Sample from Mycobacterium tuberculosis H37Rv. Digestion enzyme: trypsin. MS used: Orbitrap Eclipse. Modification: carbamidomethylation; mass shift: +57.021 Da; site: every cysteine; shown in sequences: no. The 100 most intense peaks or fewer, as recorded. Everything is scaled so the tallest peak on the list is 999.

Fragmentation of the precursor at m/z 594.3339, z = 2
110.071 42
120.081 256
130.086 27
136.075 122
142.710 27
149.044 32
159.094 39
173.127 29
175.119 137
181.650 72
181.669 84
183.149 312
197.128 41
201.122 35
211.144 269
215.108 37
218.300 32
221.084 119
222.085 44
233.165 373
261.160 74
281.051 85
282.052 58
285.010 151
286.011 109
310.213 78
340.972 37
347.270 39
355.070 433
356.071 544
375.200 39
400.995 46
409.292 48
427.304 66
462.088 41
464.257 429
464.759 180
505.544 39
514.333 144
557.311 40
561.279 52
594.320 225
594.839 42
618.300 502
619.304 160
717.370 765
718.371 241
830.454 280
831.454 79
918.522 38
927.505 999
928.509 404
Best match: IFPLVGWAER [confident]
Theoretical neutral mass: 1186.6499 Da; Error: +2.8 ppm; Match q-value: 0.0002; Observed mass: 1186.653 Da
Fragment assignments:
y1 +R: 175.119
y3 +AE: 375.200
y4 +W: 561.279
y5 +G: 618.300
y6 +V: 717.370
y7 +L: 830.454
y8 +P: 927.505
y8(2+): 464.257
b2 +IF: 261.160
a2: 233.165
int PL-CO: 183.149
int PL: 211.144
int PLV: 310.213
imm(F): 120.081
imm(W): 159.094
y8(2+) 13C: 464.759
y5 13C: 619.304
y6 13C: 718.371
y7 13C: 831.454
y8 13C: 928.509